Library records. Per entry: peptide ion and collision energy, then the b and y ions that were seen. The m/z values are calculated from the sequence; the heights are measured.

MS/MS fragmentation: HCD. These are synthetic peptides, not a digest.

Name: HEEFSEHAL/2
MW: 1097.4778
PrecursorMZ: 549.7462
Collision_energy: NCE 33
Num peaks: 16
132.102 5 y1
203.139 8 y2
267.109 44 b2
340.198 22 y3
396.151 11 b3
448.680 100 b7++
469.241 2 y4
484.199 23 b8++
543.220 10 b4
556.273 4 y5
630.252 19 b5
703.341 5 y6
759.294 99 b6
832.384 11 y7
896.353 5 b7
961.426 15 y8

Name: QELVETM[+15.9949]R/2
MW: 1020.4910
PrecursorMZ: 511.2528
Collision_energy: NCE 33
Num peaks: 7
175.119 54 y1
258.108 28 b2
371.193 15 b3
423.202 31 y3
552.245 100 y4
651.313 64 y5
764.397 55 y6

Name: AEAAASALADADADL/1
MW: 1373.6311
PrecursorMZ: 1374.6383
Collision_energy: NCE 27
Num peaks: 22
201.087 3 b2
272.124 8 b3
343.161 11 b4
414.198 14 b5
501.230 32 b6
504.230 3 y5
572.267 67 b7
619.257 3 y6
685.352 100 b8
690.294 15 y7
756.389 56 b9
803.378 31 y8
871.416 59 b10
874.415 12 y9
942.453 32 b11
961.447 13 y10
1032.484 7 y11
1057.480 40 b12
1103.521 3 y12
1128.517 20 b13
1174.559 4 y13
1243.544 29 b14

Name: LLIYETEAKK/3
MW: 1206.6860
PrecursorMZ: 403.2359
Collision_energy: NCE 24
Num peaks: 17
147.113 5 y1
173.626 1 y3++
227.175 46 b2
275.208 3 y2
288.671 3 y5++
340.259 3 b3
346.245 8 y3
353.193 2 y6++
434.724 44 y7++
475.287 6 y4
491.266 100 y8++
503.323 1 b4
547.808 31 y9++
576.335 27 y5
705.378 59 y6
868.441 71 y7
981.525 2 y8

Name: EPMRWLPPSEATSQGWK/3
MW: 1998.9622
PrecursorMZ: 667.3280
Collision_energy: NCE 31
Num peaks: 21
147.113 7 y1
227.103 4 b2
333.192 2 y2
390.214 7 y3
407.207 7 b6++
455.734 9 b7++
497.235 2 y9++
514.244 2 b4
518.272 2 y4
545.762 11 y10++
594.288 100 y11++
605.304 8 y5
700.324 6 b5
706.352 14 y6
777.389 18 y7
813.408 44 b6
821.920 1 y14++
906.432 10 y8
993.464 17 y9
1090.516 39 y10
1187.569 20 y11

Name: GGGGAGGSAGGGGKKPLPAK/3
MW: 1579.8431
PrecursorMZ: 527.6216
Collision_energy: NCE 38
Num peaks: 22
115.050 19 b2
147.113 31 y1
172.072 20 b3
218.150 9 y2
229.093 24 b4
300.130 14 b5
315.203 60 y3
448.290 5 y9++
476.801 11 y10++
505.311 21 y11++
525.340 26 y5
540.830 21 y12++
584.346 25 y13++
612.857 24 y14++
641.367 100 y15++
653.434 8 y6
676.886 16 y16++
705.397 11 y17++
733.907 8 y18++
895.572 5 y9
952.594 7 y10
1009.615 21 y11

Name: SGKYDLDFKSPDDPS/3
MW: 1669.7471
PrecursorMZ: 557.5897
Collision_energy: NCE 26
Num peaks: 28
106.050 1 y1
145.061 1 b2
203.103 52 y2
273.156 3 b3
276.127 1 b5++
318.130 4 y3
332.669 1 b6++
390.182 5 b7++
436.219 4 b4
446.706 1 y8++
463.716 1 b8++
527.764 1 b9++
530.209 1 y5
551.246 7 b5
571.280 4 b10++
617.241 3 y6
619.806 1 b11++
664.330 6 b6
677.320 12 b12++
734.833 100 b13++
779.357 12 b7
783.360 1 b14++
792.365 1 y14++
892.405 2 y8
926.425 4 b8
1007.432 1 y9
1054.520 3 b9
1141.552 2 b10

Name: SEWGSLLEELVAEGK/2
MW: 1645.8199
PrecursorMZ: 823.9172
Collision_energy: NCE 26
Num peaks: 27
147.113 3 y1
204.134 39 y2
217.082 30 b2
333.177 22 y3
403.161 17 b3
404.214 63 y4
460.183 26 b4
494.271 1 y9++
503.282 26 y5
547.215 12 b5
616.366 18 y6
660.299 12 b6
715.880 81 y13++
745.409 32 y7
773.383 9 b7
874.452 79 y8
902.425 4 b8
987.536 100 y9
1031.468 6 b9
1100.620 42 y10
1144.552 7 b10
1187.652 39 y11
1243.620 4 b11
1244.673 81 y12
1314.658 2 b12
1430.753 22 y13
1443.700 2 b13

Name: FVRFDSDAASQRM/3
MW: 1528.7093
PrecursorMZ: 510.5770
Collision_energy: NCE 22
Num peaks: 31
150.058 3 y1
217.613 1 y3++
247.144 4 b2
261.129 14 y4++
296.647 15 y5++
306.159 4 y2
332.166 7 y6++
333.174 2 b5++
376.690 3 b6++
389.679 2 y7++
403.245 2 b3
433.195 1 y8++
434.203 47 b7++
469.722 40 b8++
490.709 1 y9++
505.241 21 b9++
521.250 100 y4
548.757 3 b10++
550.314 1 b4
592.287 54 y5
642.294 8 y11++
663.324 11 y6
665.341 5 b5
690.836 3 b12++
691.828 3 y12++
752.373 5 b6
778.351 3 y7
865.383 1 y8
867.400 25 b7
938.437 25 b8
1009.474 5 b9

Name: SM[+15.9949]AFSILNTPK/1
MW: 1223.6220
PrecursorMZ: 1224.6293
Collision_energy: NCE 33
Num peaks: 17
147.113 4 y1
235.075 28 b2
244.166 65 y2
306.112 58 b3
345.213 35 y3
453.180 39 b4
459.256 72 y4
540.212 29 b5
572.340 100 y5
653.296 28 b6
685.424 31 y6
766.380 13 b7
772.456 39 y7
880.423 12 b8
919.525 15 y8
981.471 23 b9
990.562 16 y9

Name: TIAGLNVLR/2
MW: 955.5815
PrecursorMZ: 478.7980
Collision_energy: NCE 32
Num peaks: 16
175.119 7 y1
215.139 24 b2
251.161 1 y4++
286.176 2 b3
288.203 2 y2
307.703 1 y5++
336.214 1 y6++
343.198 1 b4
371.732 1 y7++
387.271 2 y3
428.274 1 y8++
501.314 8 y4
614.398 3 y5
671.420 22 y6
742.457 100 y7
855.541 1 y8

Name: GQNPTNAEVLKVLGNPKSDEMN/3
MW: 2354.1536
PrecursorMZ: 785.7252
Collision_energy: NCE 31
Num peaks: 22
133.061 22 y1
186.087 100 b2
264.101 4 y2
300.130 24 b3
393.144 2 y3
498.231 4 b5
768.412 3 b15++
772.411 2 y14++
820.351 26 y7
836.932 3 y15++
872.451 5 y16++
924.502 3 b18++
929.472 6 y17++
934.393 5 y8
979.996 8 y18++
991.415 20 y9
1028.523 47 y19++
1085.544 19 y20++
1104.499 14 y10
1203.567 8 y11
1331.662 6 y12
1444.746 3 y13

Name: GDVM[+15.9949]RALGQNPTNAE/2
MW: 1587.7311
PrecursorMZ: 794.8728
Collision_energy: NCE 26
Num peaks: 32
148.060 5 y1
219.098 11 y2
272.124 3 b3
333.140 18 y3
419.159 3 b4
434.188 3 y4
472.735 1 b9++
529.756 11 b10++
531.241 100 y5
575.261 8 b5
578.282 8 b11++
585.797 1 y11++
628.806 15 b12++
645.284 30 y6
646.298 24 b6
659.314 2 y12++
685.828 23 b13++
708.849 1 y13++
721.346 97 b14++
759.382 64 b7
773.342 3 y7
816.403 10 b8
830.364 13 y8
943.448 5 y9
944.462 47 b9
1014.485 2 y10
1058.505 98 b10
1155.557 1 b11
1170.586 3 y11
1256.605 15 b12
1317.622 1 y12
1370.648 3 b13

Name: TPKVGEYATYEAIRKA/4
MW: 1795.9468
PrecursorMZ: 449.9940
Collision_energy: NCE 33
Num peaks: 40
199.108 6 b2
218.150 8 y2
242.150 9 b5++
244.171 4 y4++
279.690 15 y5++
284.164 2 y7+++
306.671 4 b6++
317.847 1 y8+++
327.203 7 b3
344.211 12 y6++
374.251 24 y3
388.203 5 b7++
395.880 1 y10+++
423.721 5 b8++
425.743 57 y7++
474.245 3 b9++
476.267 67 y8++
483.293 14 b5
487.335 40 y4
511.785 44 y9++
533.623 4 y14+++
555.777 1 b10++
558.372 100 y5
565.974 9 y15+++
593.317 11 y10++
612.335 38 b6
657.838 1 y11++
686.349 8 y12++
687.415 100 y6
735.883 9 y13++
775.398 14 b7
799.930 6 y14++
846.436 10 b8
848.457 1 y15++
850.478 39 y7
947.483 2 b9
951.526 19 y8
1022.563 7 y9
1185.626 2 y10
1371.690 1 y12